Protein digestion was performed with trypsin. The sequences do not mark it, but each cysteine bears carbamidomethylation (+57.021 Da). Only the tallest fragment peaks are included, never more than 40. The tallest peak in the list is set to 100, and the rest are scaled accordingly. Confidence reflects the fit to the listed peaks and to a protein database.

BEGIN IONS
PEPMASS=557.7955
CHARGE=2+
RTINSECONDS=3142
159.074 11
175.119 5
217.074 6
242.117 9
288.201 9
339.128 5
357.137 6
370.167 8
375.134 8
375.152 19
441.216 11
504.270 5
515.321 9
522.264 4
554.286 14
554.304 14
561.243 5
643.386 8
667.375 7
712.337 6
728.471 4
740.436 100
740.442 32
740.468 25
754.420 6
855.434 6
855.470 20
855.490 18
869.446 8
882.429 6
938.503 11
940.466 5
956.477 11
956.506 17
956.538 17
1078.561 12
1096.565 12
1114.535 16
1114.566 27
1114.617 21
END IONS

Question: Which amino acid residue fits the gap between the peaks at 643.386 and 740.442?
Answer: gap=97.056; residue=proline (P); residue mass=97.053

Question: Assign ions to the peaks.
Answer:
mz,ion
159.074,b2
175.119,y1
242.117,b3-H2O
288.201,y2
357.137,b4-H2O
375.152,b4
515.321,y4
643.386,y5
740.442,y6
855.470,y7
938.503,y8-H2O
940.466,b9
956.506,y8

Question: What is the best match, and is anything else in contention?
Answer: ASTDPQNLLR
Match confidence: 0.99
Other possibilities: n/a